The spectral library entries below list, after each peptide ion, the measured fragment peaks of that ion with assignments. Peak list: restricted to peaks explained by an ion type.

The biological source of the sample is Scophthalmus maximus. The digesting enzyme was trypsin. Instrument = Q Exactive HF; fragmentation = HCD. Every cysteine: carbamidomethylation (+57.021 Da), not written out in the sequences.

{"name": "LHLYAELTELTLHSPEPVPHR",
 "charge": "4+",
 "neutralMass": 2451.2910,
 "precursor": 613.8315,
 "peak_list": [[110.071, 45, "imm. H"], [136.076, 100, "imm. Y"], [175.119, 40, "y1"], [197.129, 28, "internal PV"], [251.151, 47, "b2"], [364.237, 17, "b3"], [409.232, 81, "y3"], [605.344, 45, "y5"], [635.339, 20, "y11^2"], [691.877, 31, "y12^2"], [727.376, 52, "b6"], [756.394, 22, "y13^2"], [806.926, 22, "y14^2"], [807.428, 31, "y14^2+i"], [831.447, 33, "y7"], [840.466, 20, "b7"], [915.458, 19, "b16-18^2"], [918.484, 25, "y8"], [924.479, 25, "b16^2"]]}
Estimated confidence: 99%

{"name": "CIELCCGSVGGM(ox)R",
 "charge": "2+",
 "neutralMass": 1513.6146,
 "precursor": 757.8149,
 "peak_list": [[133.043, 14, "a1"], [175.119, 9, "y1"], [243.134, 5, "internal IE"], [246.127, 100, "a2"], [274.122, 45, "b2"], [372.199, 7, "y4-64"], [379.178, 5, "y3"], [385.154, 6, "b3-18"], [403.164, 61, "b3"], [436.197, 20, "y4"], [500.198, 4, "y9^2"], [516.247, 11, "b4"], [535.268, 7, "y5"], [615.323, 9, "y7-64"], [622.294, 5, "y6"], [679.320, 19, "y7"], [748.809, 6, "precursor-18^2"], [775.352, 18, "y8-64"], [839.352, 33, "y8"], [935.382, 30, "y9-64"], [999.381, 52, "y9"], [1048.465, 24, "y10-64"], [1112.465, 37, "y10"], [1177.509, 30, "y11-64"], [1223.489, 5, "y11-18"], [1241.507, 48, "y11"]]}
Estimated confidence: 99%